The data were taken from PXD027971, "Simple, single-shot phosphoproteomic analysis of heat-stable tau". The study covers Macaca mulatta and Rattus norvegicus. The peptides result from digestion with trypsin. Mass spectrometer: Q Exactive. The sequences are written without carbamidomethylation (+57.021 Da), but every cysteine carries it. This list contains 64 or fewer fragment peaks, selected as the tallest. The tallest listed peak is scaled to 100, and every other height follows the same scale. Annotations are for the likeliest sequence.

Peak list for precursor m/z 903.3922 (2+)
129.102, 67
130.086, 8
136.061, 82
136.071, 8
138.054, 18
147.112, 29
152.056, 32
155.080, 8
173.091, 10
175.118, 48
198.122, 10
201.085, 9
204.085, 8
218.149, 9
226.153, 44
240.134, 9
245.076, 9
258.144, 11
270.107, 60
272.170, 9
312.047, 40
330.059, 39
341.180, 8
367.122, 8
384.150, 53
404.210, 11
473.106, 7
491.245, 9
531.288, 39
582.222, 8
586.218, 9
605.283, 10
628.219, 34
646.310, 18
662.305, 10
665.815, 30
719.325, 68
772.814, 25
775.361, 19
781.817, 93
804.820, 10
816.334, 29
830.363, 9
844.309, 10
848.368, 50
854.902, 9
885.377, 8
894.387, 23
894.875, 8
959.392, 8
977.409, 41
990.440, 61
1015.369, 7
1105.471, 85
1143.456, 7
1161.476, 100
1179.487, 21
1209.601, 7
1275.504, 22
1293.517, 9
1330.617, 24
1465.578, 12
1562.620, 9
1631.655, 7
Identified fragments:
- 175.118: y1
- 341.180: internal PKN(deam)
- 531.288: y4
- 646.310: y5
- 665.815: y11^2
- 775.361: y6
- 816.334: b8
- 894.387: p-H2O^2
- 894.875: p-NH3^2
- 990.440: y8
- 1105.471: y9
- 1143.456: b11-NH3
- 1275.504: b12
- 1330.617: y11
- 1631.655: b15
Best match: GTDDSPKN(deam)SQEDLQDR
Estimated confidence: fairly high, 90%
Elemental formula: C70H112N22O34; Error: -0.7 ppm; Matched intensity: 27%; Backbone bonds with an ion: 7 of 15; Measured neutral mass: 1804.770 Da; Residues the ladder does not order: G1-S5, P6-K7, S9-Q10, L13-D15